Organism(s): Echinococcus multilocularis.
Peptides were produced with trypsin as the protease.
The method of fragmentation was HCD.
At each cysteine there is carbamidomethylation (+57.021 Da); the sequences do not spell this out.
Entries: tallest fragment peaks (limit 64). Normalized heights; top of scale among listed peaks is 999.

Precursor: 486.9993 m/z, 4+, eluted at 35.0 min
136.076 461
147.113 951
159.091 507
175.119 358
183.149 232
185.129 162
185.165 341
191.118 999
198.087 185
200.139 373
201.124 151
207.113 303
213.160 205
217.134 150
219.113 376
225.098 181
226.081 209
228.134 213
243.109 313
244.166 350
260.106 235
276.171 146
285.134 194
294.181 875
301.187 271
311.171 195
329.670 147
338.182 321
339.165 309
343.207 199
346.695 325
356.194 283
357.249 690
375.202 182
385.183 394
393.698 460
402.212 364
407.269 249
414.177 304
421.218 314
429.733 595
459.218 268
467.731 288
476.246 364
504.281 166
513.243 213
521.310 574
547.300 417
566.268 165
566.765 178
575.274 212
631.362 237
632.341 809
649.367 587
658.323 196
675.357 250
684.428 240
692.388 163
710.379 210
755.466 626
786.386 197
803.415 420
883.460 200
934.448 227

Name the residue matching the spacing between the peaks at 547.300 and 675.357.
Between the peaks lies a gap of 128.057, matching glutamine (Q), for which the residue mass is 128.059.

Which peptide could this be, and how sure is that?
KRFDQQMQSFQNLFK
Est. probability: 99%

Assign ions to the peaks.
147.11 [y1], 200.14 [int. NL-CO], 228.13 [int. NL], 243.11 [int. QN], 260.11 [int. QM], 276.17 [y2-H2O], 294.18 [y2], 329.67 [b5-NH3++], 338.18 [b5++], 356.19 [int. QNL], 375.20 [int. NLF], 393.70 [b6-NH3++], 402.21 [b6++], 407.27 [y3], 459.22 [b7-NH3++], 467.73 [b7++], 504.28 [y4-NH3], 521.31 [y4], 547.30 [b4], 566.27 [b9-H2O++], 566.77 [b9-NH3++], 575.27 [b9++], 632.34 [y5-NH3], 649.37 [y5], 658.32 [b5-NH3], 675.36 [b5], 786.39 [b6-NH3], 803.42 [b6], 883.46 [y7], 934.45 [b7]